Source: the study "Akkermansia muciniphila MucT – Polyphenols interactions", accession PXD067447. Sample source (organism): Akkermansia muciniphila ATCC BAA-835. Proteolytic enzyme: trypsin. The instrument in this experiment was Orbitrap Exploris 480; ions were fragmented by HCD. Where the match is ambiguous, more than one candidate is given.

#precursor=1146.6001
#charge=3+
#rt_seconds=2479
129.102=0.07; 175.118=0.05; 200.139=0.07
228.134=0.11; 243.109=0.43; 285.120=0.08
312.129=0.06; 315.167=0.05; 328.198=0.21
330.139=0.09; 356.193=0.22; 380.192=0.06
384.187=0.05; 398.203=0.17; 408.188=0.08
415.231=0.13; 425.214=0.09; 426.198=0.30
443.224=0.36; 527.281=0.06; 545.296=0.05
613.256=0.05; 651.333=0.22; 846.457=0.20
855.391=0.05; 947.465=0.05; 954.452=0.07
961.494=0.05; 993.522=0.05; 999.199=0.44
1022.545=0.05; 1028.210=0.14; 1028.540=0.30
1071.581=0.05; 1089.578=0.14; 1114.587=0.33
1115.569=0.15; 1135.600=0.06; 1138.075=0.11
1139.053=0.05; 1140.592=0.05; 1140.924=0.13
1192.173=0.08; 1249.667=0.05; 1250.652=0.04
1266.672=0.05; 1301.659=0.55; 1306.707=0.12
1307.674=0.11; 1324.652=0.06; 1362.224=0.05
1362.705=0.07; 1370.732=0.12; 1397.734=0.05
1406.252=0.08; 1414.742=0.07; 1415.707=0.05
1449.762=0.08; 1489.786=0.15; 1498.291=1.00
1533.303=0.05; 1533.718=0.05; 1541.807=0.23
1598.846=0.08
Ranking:
#1 GANLSPSAQNDLEVAKIMALIPDKDWNGVKSR (99%)
Calculated monoisotopic mass: 3436.7773 Da
Precursor error: +0.3 ppm
Backbone bonds with an ion: 17 of 31
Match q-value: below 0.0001
Protein match: Tetratricopeptide repeat protein (Amuc_0543, B2UP11)
Taxon: Akkermansia muciniphila
Order not fixed by the main ion series: G1-N3, E13-M18, A19-L20, P22-D23, W26-S31
Assigned peaks: 175.12: y1; 846.46: y7; 961.49: y8; 1089.58: y9; 545.30: y9++; 1301.66: y11; 651.33: y11++; 1414.74: y12; 1598.85: y14; 1135.60: y20++; 1192.17: y21++; 1249.67: y22++; 1306.71: y23++; 1370.73: y24++; 1406.25: y25++; 1449.76: y26++; 1498.29: y27++; 1541.81: y28++; 243.11: b3; 356.19: b4; 443.22: b5; 1071.58: y9-H2O; 1397.73: y12-NH3; 1362.22: y24-NH3++; 1489.79: y27-NH3++; 1533.30: y28-NH3++; 425.21: b5-H2O; 426.20: b5-NH3; 947.47: b19-NH3++; 328.20: a4; 415.23: a5; 1140.59: precursor-H2O+++; 1140.92: precursor-NH3+++; 200.14: internal AK; 228.13: internal NL; 315.17: internal NLS; 384.19: internal PSAQ; 613.26: internal PSAQND